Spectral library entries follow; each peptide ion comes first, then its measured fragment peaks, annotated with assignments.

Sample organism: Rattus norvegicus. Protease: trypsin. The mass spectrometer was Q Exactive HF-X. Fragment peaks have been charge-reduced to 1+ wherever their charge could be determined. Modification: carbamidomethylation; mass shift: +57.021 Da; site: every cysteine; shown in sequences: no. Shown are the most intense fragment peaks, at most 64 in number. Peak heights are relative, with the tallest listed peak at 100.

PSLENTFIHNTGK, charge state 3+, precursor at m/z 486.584
120.081(100) [F immonium]
173.128(75) [SL-CO internal]
556.283(59) [y5]
129.103(48) [y1-H2O]
110.072(46) [H immonium]
685.389(42)
157.098(36) [a2]
669.369(32) [y6]
419.224(32) [y4]
201.123(30) [SL internal]
147.113(30) [y1]
228.134(27)
252.108(25) [HN internal]
130.087(22) [y1-NH3]
185.093(22) [b2]
204.134(21) [y2]
260.198(18)
816.430(18) [y7]
798.456(18)
215.139(16) [LE-CO internal]
1031.515(16) [y9]
167.080(15) [b2-H2O]
102.055(14) [E immonium]
147.077(14)
628.364(13)
541.260(13) [b5]
122.081(13)
314.684(12)
432.243(12)
427.218(12) [b4]
136.076(11)
539.265(11) [y5-NH3]
305.180(10) [y3]
625.295(10)
624.297(10) [b6-H2O]
243.133(9) [LE internal]
468.240(9)
175.070(9)
171.149(9)
278.643(9) [y5++]
917.496(9)
314.992(9)
270.142(9)
173.093(9)
398.213(8)
216.098(8) [NT internal]
280.162(8) [b3-H2O]
129.066(8)
1160.568(8) [y10]
186.123(7) [y2-H2O]
1014.488(7) [y9-NH3]
538.274(7) [y5-H2O]
145.097(7)
298.175(7) [b3]
251.149(7) [IH internal]
171.075(7)
402.197(7) [y4-NH3]
244.091(6) [EN internal]
341.219(6)
175.118(6)
428.193(6)
157.130(6)
482.289(6)
401.218(6) [y4-H2O]
Confidence in the match: 99%

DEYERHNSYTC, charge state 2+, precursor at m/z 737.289
179.048(100) [y1]
138.055(89)
1031.415(88) [b8]
280.096(75) [y2]
126.055(68)
136.076(67) [Y immonium]
372.174(52)
944.381(51) [b7]
204.087(51)
159.092(46)
720.313(44)
110.072(43) [H immonium]
1013.404(36) [b8-H2O]
245.077(30) [b2]
217.081(29) [a2]
168.065(27)
248.160(26)
390.180(25)
1166.493(25)
371.170(25)
347.226(24)
693.282(24) [b5]
574.745(22)
186.076(22)
534.309(20)
719.354(20)
1277.514(20) [b10-H2O]
830.341(18) [b6]
583.748(16)
147.112(16)
666.300(16)
175.118(16)
144.065(15)
389.183(14)
219.043(14)
133.042(14) [C(cam) immonium]
209.505(13)
1194.491(12) [b9]
286.151(12) [ER internal]
129.102(12)
575.233(11)
162.021(11)
262.085(10) [y2-H2O]
584.241(10)
252.109(10) [HN internal]
502.219(10)
1229.460(9)
237.138(9)
490.255(9)
258.158(9) [ER-CO internal]
157.107(8)
1003.410(8)
1066.422(8) [y8]
127.038(8)
673.336(8)
181.060(7)
1267.519(7)
596.281(7)
1180.510(7)
1181.068(7)
922.411(7)
648.291(7)
1167.456(7)
728.273(7) [prec-H2O++]
Confidence in the match: 99%

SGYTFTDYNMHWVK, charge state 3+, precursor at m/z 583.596
136.076(100) [Y immonium]
221.131(39)
120.081(34) [F immonium]
131.082(30)
193.097(30)
174.160(27)
129.103(25) [y1-H2O]
1123.502(21)
1122.511(19)
147.113(19) [y1]
159.075(18)
198.087(15)
787.386(14)
950.449(13)
110.072(13) [H immonium]
569.324(12) [y4]
432.262(12) [y3]
130.087(11) [y1-NH3]
141.065(10)
113.071(9)
691.257(9)
249.124(8)
322.140(8) [GYT internal]
976.420(8)
324.146(7)
221.090(7)
246.182(7) [y2]
1269.568(7)
700.360(7) [y5]
304.130(7) [GYT-H2O internal]
103.124(6)
750.378(6)
542.215(6)
320.123(6)
877.342(5)
351.166(5)
356.136(5)
237.124(5)
265.117(5)
177.102(5)
513.275(5)
308.125(5) [b3]
235.145(4)
185.166(4)
258.159(4)
145.060(4) [b2]
1270.601(4)
153.066(4)
423.212(4)
455.187(4) [MHW internal]
247.106(4)
290.113(4) [b3-H2O]
561.756(4)
216.097(3)
641.287(3)
804.348(3)
1024.398(3)
391.162(3) [b4-H2O]
1065.464(3)
705.291(3)
143.118(3)
104.054(3) [M immonium]
663.267(3)
175.120(3)
Confidence in the match: 99%

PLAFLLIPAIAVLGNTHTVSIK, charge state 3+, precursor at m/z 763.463
282.181(100) [b3]
183.149(77) [a2]
655.417(72) [b6]
211.144(66) [b2]
169.098(49) [PA internal]
956.521(47) [y9]
332.195(44) [LAF internal]
768.503(41) [b7]
542.335(36) [b5]
1069.601(35) [y10]
429.250(34) [b4]
353.218(34) [PAIA internal]
1239.706(33) [y12]
957.512(27)
445.282(26) [LAFL internal]
1520.871(25) [y15]
936.593(25) [b9]
401.258(22) [a4]
452.288(20) [PAIAV internal]
147.113(19) [y1]
261.158(19) [FL internal]
1168.692(18)
1070.619(17)
120.081(17) [F immonium]
374.243(16) [FLL internal]
627.423(15) [a6]
514.340(13) [a5]
684.403(12) [y6]
227.175(12) [LL internal]
202.082(12)
141.102(11) [PA-CO internal]
129.102(11) [y1-H2O]
1169.664(11)
130.086(10) [y1-NH3]
347.229(10) [y3]
199.179(9) [LL-CO internal]
547.350(9) [y5]
1522.842(9)
219.113(8) [AF internal]
565.371(8) [PAIAVL internal]
301.809(7)
792.405(7)
899.514(7)
325.224(7)
1244.692(7)
136.076(7)
169.130(7)
110.073(7) [H immonium]
938.527(7)
905.486(6)
395.265(6) [LIPA internal]
287.173(6)
185.130(6) [LA internal]
810.414(6)
254.187(6) [a3]
284.197(6) [IAV internal]
282.114(6)
1052.568(6) [y10-NH3]
761.439(6)
1241.736(6)
785.477(6)
760.951(6) [y15++]
1131.628(6)
1174.635(6)
Confidence in the match: 99%